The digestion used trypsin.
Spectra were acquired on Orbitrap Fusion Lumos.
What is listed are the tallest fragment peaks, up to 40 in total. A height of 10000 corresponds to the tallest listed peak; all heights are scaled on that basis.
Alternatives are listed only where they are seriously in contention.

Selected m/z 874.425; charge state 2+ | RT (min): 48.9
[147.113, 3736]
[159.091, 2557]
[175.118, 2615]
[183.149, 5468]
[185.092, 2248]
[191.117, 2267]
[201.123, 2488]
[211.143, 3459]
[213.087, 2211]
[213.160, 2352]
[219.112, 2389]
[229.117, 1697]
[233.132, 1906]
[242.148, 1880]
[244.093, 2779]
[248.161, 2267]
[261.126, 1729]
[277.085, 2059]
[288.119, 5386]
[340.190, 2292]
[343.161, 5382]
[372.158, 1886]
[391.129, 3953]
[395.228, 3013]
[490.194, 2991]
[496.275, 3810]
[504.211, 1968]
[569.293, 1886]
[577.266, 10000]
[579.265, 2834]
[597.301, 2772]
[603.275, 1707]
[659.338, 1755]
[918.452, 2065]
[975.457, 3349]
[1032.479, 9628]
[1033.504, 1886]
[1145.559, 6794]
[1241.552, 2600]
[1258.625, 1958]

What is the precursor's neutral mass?
Take the m/z, subtract 1.00728, multiply what remains by 2, and you get 1746.835 Da.

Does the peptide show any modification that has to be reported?
Yes. The peptide carries the following: oxidation on M4.

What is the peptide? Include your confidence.
#1 VNEM(+15.99)IIGGGMAYTFTK (0.98)

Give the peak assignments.
147.113  y1
248.161  y2
343.161  b3
391.129  int(NEM(+15.99))
395.228  y3
490.194  b4
496.275  y4
504.211  int(NEM(+15.99)I)
603.275  b5
659.338  y5
975.457  y9
1032.479  y10
1145.559  y11

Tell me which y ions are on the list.
y1, y2, y3, y4, y5, y9, y10 and y11.